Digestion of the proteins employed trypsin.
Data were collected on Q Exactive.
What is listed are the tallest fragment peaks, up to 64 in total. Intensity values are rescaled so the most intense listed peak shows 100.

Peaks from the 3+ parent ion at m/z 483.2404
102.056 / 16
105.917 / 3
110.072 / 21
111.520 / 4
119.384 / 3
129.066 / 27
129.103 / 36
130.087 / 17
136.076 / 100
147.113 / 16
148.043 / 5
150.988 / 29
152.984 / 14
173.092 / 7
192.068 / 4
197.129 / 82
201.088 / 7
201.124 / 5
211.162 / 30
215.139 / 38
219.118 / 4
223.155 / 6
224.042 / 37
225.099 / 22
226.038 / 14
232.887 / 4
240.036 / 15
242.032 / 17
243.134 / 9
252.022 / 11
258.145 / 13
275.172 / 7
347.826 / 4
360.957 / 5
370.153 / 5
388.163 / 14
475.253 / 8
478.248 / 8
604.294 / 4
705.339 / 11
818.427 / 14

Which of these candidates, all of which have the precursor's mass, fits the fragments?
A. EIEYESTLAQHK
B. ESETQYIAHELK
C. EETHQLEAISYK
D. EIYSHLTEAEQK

Answer: D
Per candidate, the matched b and y ions number 2 for A, 1 for B, 1 for C and 8 for D.

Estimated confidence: 99%
Fragment assignments:
Imm-Y 136.076
a2 215.139
y1-H2O 129.103
internal SH 225.099
Imm-H 110.072
y1-NH3 130.087
a1 102.056
y1 147.113
internal YSH 388.163
y7 818.427
y2-NH3 258.145
y6 705.339
b2 243.134
y4 475.253
y8++ 478.248
y2 275.172
internal EA-CO 173.092
internal EA 201.088
internal YSH-H2O 370.153
y5 604.294